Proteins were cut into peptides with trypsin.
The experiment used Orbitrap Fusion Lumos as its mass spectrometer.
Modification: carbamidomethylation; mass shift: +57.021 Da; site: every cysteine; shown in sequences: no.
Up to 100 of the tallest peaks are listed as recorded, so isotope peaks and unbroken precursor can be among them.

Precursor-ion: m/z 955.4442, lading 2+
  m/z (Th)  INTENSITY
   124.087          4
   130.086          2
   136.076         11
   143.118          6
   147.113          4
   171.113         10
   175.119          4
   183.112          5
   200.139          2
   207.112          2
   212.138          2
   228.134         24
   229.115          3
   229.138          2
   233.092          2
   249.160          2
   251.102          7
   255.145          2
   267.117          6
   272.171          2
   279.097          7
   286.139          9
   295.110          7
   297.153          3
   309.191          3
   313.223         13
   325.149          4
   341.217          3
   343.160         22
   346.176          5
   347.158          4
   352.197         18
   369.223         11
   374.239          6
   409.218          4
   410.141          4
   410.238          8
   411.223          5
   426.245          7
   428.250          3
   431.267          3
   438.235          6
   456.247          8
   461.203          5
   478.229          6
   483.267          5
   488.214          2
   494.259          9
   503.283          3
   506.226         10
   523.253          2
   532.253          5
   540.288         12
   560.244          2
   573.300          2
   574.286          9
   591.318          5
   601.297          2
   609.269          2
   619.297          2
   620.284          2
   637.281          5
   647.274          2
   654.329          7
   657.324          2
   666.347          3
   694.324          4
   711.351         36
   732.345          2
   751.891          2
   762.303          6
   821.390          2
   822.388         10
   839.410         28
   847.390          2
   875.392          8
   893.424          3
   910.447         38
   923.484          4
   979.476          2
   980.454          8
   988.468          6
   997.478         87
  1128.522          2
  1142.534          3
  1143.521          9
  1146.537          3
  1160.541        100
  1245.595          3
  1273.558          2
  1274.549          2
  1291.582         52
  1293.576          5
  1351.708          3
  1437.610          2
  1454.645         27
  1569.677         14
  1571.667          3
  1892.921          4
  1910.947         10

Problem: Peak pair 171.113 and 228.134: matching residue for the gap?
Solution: The two peaks differ by 57.021; this matches glycine (G), residue mass 57.021.

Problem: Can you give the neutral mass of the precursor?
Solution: 1908.874 Da; that is (m/z − 1.00728) times 2.

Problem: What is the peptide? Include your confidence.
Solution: LGGLDYMYSAQGNGGGPPR
How sure: 99%

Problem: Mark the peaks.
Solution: 1160.541 is y12; 997.478 is y11; 1291.582 is y13; 910.447 is y10; 711.351 is y8; 839.410 is y9; 1454.645 is y14; 228.134 is b3; 343.160 is int GGLD; 352.197 is y3-NH3; 1569.677 is y15; 313.223 is a4; 540.288 is y6; 136.076 is imm Y; 369.223 is y3; 822.388 is y9-NH3; 171.113 is b2; 1143.521 is y12-NH3; 286.139 is int GLD; 980.454 is y11-NH3; 456.247 is b5; 279.097 is int DY; 654.329 is y7; 295.110 is int YM; 251.102 is int YS; 426.245 is y4; 143.118 is a2; 438.235 is b5-H2O; 267.117 is int YM-CO; 483.267 is y5; 694.324 is y8-NH3; 175.119 is y1; 409.218 is y4-NH3; 428.250 is a5; 893.424 is y10-NH3; 341.217 is b4; 1142.534 is y12-H2O; 979.476 is y11-H2O; 272.171 is y2; 255.145 is y2-NH3; 601.297 is b6-H2O; 200.139 is a3; 229.138 is b3 M+1; 1274.549 is y13-NH3; 1437.610 is y14-NH3; 233.092 is int YS-H2O

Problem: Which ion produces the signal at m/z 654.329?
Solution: That's y7 at m/z 654.329, in other words the last 7 residues (NGGGPPR), charge 1+.

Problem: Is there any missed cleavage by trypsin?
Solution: No missed sites.